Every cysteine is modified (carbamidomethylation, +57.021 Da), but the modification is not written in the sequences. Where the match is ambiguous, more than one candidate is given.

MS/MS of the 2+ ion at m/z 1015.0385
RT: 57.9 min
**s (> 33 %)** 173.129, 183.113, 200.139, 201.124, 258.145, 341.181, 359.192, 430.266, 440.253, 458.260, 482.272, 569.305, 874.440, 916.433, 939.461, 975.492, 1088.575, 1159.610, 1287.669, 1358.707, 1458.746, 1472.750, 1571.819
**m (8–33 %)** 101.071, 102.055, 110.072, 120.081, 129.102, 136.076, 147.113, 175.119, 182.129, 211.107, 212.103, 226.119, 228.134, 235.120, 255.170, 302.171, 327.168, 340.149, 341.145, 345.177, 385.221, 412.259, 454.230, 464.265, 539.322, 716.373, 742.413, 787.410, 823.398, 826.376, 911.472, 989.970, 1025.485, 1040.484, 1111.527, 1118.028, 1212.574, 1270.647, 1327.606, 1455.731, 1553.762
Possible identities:
  SLTGVVNAQALTSAFSPHTK (secure, 99%)
Calculated mass: 2028.0640 Da; Mass error: -0.8 ppm; Matched intensity: 65%; Backbone bonds with an ion: 17 of 19; Measured neutral mass: 2028.062 Da; Stretches of unproven order: S1-L2, H18-T19
Interpreted peaks:
| m/z | ion |
|---|---|
| 147.113 | y1+ |
| 385.221 | y3+ |
| 482.272 | y4+ |
| 569.305 | y5+ |
| 716.373 | y6+ |
| 787.410 | y7+ |
| 874.440 | y8+ |
| 975.492 | y9+ |
| 1088.575 | y10+ |
| 1159.610 | y11+ |
| 1287.669 | y12+ |
| 1358.707 | y13+ |
| 1472.750 | y14+ |
| 1571.819 | y15+ |
| 201.124 | b2+ |
| 302.171 | b3+ |
| 359.192 | b4+ |
| 458.260 | b5+ |
| 742.413 | b8+ |
| 129.102 | y1-H2O+ |
| 464.265 | y4-H2O+ |
| 1270.647 | y12-NH3+ |
| 1455.731 | y14-NH3+ |
| 183.113 | b2-H2O+ |
| 341.181 | b4-H2O+ |
| 440.253 | b5-H2O+ |
| 539.322 | b6-H2O+ |
| 173.129 | a2+ |
| 430.266 | a5+ |
| 235.120 | int PH |
| 258.145 | int TGV |
| 101.071 | immonium Q |
| 110.072 | immonium H |
| 120.081 | immonium F |

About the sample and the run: The study's record names Homo sapiens and Mus musculus. Sample details: strain: 4T1 (breast cancer cell line); material: exosomes from cell culture supernatant; extract: sequential ultracentrifugation, tryptic digest. Protease: trypsin. Precursor fragmentation: HCD.